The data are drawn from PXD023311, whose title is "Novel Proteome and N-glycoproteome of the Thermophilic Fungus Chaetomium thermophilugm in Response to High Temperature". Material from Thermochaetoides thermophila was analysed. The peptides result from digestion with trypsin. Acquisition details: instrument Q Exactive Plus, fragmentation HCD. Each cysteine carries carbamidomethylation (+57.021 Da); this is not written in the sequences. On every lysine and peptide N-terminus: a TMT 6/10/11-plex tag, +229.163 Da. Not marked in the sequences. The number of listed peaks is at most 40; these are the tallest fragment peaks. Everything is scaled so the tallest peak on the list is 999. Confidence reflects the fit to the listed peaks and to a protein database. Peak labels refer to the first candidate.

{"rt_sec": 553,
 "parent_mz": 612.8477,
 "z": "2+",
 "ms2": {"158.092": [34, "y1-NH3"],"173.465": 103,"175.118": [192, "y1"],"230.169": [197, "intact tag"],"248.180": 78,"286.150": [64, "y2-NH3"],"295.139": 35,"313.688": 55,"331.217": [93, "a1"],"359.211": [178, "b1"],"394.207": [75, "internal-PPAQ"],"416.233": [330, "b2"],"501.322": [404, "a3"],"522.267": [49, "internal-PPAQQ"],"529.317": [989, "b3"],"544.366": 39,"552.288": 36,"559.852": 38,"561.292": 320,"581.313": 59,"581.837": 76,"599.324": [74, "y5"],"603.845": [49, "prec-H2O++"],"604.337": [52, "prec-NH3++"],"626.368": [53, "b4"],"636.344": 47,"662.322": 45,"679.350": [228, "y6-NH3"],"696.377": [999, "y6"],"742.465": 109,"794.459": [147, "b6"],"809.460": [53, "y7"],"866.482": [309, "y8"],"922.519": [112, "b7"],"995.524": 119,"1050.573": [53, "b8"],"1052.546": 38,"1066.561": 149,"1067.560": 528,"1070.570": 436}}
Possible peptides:
  EGIPPAQQR [99%]
PTMs: only the fixed ones | Chemical formula: C50[13C]4H90N15[15N]O16 | Matched intensity: 67% | Cleavages seen: 7 of 8 | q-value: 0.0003 | Measured neutral mass: 1223.681 Da